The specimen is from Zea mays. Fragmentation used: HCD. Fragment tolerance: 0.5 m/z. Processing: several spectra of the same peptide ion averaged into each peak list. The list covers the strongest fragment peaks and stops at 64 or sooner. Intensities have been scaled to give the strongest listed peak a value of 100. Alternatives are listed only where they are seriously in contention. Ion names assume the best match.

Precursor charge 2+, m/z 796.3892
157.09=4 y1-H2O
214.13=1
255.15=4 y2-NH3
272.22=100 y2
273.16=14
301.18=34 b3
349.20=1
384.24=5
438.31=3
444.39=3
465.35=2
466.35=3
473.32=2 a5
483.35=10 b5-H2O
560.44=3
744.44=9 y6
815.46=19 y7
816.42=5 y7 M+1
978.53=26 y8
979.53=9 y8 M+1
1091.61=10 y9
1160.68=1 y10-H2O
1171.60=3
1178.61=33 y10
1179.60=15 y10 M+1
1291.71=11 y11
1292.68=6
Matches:
- SNVISLYANQDDPR: confident, 99%
PTMs: none; Calculated mass: 1590.7638 Da; Bond coverage: 7 of 13; Order not fixed by the main ion series: S1-V3, N9-D12, P13-R14